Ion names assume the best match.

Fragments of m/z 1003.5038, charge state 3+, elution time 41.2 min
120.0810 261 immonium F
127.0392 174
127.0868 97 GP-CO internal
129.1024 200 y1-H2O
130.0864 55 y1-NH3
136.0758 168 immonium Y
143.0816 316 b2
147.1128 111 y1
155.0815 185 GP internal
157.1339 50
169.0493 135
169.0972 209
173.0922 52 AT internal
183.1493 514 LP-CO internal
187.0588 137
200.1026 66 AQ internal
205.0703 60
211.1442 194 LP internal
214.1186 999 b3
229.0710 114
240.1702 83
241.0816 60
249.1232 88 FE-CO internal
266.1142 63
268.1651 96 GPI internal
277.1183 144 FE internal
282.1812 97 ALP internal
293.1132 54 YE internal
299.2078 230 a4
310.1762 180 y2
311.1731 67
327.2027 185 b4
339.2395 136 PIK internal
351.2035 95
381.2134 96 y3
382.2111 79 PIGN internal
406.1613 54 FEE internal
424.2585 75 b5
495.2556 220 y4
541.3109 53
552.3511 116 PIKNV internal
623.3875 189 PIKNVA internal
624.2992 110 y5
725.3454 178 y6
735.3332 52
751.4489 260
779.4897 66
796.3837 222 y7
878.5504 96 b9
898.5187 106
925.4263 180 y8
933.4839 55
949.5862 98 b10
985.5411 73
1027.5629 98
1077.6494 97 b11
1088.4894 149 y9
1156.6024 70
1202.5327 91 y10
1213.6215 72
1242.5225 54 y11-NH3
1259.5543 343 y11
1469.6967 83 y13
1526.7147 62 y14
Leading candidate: AAALPIKNVAQFEEGPIGNYEATENAYK
Conf.: firm
Modified residues: none; Share of listed intensity explained: 77%; Cleavages seen: 20 of 27; Neutral mass: 3007.490 Da; Peptide ends: one end was not made by the enzyme; Order not fixed by the main ion series: I6-V9, F12-E14, P16-I17

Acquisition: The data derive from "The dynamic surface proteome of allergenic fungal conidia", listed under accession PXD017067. Conditions of this sample: organism: Alternaria alternata; material: resting conidia. Digestion: trypsin. The mass spectrometer used for acquisition was Q Exactive.